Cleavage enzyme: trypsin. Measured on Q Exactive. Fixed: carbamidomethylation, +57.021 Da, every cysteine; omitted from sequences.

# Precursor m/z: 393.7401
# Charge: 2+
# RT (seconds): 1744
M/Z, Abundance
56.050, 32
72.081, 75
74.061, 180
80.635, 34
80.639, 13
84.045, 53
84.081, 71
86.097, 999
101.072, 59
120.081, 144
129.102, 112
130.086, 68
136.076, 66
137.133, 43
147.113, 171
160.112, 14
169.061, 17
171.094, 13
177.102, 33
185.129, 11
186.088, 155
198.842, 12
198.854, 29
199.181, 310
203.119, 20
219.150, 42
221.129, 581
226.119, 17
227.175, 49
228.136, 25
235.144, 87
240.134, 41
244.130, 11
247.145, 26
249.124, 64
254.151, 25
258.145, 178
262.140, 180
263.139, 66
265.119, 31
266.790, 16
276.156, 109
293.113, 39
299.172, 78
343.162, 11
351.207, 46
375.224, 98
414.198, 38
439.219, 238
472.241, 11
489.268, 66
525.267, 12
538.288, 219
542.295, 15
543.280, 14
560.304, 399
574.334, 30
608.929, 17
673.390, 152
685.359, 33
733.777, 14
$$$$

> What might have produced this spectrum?
IIANLDK (firm, 99%)

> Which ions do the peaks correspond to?
imm(K-NH3) (84.081) | imm(L/I) (86.097) | y1-H2O (129.102) | y1-NH3 (130.086) | y1 (147.113) | IA internal (185.129) | AN internal (186.088) | a2 (199.181) | b2 (227.175) | NL internal (228.136) | y2-H2O (244.130) | y2 (262.140) | IAN internal (299.172) | NLD internal (343.162) | y3 (375.224) | ANLD internal (414.198) | y4-NH3 (472.241) | y4 (489.268) | y5-H2O (542.295) | y5-NH3 (543.280) | y5 (560.304) | y6 (673.390)

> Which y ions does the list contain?
y1, y2, y3, y4, y5 and y6.

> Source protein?
3-hydroxybutyryl-CoA dehydrogenase (hbd, A0A0B7GU11, Treponema phagedenis), residues 44 to 50; the same sequence is also encoded elsewhere (other genes: 1).

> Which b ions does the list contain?
b2.

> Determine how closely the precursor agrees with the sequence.
By calculation the m/z is 393.7396, which means an error of +1.2 ppm.